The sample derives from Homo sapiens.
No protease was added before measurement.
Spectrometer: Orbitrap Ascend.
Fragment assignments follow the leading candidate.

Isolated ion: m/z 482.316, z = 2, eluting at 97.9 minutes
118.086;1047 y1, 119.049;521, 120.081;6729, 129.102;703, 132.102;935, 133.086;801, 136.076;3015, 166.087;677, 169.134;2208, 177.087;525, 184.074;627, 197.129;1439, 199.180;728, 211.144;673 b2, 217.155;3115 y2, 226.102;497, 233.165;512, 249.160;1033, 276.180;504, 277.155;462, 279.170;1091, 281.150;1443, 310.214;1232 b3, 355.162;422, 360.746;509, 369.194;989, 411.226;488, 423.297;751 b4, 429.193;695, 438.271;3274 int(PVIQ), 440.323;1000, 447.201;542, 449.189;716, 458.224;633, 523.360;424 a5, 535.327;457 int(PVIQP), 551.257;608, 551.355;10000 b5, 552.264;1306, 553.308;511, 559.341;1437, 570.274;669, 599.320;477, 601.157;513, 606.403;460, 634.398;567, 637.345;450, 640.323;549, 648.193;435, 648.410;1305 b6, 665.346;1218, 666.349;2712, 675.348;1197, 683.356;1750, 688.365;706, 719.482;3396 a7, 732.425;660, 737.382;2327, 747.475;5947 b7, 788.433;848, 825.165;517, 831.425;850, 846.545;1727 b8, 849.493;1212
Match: LPVIQPVVV (0.95)
Elemental formula: C47H82N10O11; Theoretical neutral mass: 962.6165 Da; Share of listed intensity explained: 39%; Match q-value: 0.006; Source protein: Krueppel-like factor 3 (KLF3, P57682); Position in protein: 142-150; Organism: Homo sapiens; Precursor neutral mass: 962.617 Da; Stretches of unproven order: L1-P2